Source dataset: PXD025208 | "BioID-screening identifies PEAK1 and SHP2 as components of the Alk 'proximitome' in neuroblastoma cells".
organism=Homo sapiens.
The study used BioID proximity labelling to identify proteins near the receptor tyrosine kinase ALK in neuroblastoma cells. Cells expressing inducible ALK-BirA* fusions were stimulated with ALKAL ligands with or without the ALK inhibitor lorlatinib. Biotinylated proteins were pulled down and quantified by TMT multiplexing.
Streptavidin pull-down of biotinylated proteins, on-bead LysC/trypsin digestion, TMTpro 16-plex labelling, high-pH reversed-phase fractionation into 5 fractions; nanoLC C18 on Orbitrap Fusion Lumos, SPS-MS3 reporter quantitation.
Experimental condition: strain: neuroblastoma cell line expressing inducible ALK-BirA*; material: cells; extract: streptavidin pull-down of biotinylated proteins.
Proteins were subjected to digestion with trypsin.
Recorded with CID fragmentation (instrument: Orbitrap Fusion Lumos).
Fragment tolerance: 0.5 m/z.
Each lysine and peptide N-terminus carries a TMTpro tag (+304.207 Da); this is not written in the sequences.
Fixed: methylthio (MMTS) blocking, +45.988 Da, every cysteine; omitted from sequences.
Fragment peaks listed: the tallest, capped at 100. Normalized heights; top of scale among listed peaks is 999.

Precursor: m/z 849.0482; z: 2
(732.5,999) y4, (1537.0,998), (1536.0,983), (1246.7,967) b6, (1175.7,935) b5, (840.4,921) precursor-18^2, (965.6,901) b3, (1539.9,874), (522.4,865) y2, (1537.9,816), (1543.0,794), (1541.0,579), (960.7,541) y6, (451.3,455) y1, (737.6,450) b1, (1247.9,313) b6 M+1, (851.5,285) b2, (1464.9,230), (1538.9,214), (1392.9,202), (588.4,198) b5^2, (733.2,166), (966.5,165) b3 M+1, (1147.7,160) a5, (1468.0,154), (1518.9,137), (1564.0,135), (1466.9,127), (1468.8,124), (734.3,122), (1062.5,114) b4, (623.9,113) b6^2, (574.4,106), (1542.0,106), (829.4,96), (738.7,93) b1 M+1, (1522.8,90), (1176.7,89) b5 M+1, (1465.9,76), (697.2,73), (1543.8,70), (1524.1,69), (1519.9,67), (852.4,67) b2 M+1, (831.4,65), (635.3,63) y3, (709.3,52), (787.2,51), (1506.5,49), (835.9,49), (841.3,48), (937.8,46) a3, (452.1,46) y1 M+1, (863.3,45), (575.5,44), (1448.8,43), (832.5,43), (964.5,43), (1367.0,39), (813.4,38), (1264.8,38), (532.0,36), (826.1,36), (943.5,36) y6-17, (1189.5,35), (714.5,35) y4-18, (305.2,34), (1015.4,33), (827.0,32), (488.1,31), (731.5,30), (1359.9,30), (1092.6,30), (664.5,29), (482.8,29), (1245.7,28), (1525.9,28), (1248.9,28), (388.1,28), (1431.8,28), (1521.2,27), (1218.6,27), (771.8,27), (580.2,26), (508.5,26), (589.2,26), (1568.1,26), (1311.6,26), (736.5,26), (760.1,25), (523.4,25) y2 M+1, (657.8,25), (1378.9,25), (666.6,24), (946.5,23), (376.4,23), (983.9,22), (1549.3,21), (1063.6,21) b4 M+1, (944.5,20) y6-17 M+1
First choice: KNNPIAK - 95%
Theoretical neutral mass: 1696.0817 Da
Precursor error: +0.1 ppm
Intensity explained: 50%
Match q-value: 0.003
Source protein: ALK tyrosine kinase receptor (ALK, Q9UM73)
Organism: Homo sapiens